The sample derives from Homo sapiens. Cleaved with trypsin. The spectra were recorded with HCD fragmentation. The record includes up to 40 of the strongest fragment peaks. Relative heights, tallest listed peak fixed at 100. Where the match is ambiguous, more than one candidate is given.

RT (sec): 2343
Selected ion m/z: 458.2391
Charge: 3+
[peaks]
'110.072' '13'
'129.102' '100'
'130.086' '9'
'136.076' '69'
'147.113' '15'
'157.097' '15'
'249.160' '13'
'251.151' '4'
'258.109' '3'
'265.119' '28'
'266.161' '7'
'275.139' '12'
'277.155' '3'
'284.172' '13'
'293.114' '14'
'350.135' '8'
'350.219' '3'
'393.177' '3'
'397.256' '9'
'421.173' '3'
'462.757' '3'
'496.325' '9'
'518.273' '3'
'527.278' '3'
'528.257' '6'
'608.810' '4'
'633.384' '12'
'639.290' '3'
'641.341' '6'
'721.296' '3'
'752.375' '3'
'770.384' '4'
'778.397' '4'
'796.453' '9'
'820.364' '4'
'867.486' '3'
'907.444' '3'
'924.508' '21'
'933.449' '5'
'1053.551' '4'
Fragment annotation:
y1 +K 147.113
y2 +H 284.172
y3 +L 397.256
y4 +V 496.325
y5 +H 633.384
y6 +Y 796.453
y7 +A 867.486
y8 +G 924.508
y8++ 462.757
y9 +E 1053.551
y9++ 527.278
y10++ +Y 608.810
b1 +(+43.01)-I 157.097
y1-NH3 130.086
y2-H2O 266.161
y9-H2O++ 518.273
a1 129.102
LH internal 251.151
EGA internal 258.109
YE-CO internal 265.119
YE internal 293.114
YEG internal 350.135
HVL internal 350.219
YEGA internal 421.173
Imm-H 110.072
Imm-Y 136.076
Assignment: (+43.01)-IYEGAYHVLHK - 0.99
Precursor mass error: +1.4 ppm; Matched intensity: 84%; Bond coverage: 10 of 10; Source protein: Monoglyceride lipase (MGLL, Q99685); Location: 263-273; Observed mass: 1371.695 Da; Order not shown by the fragments: none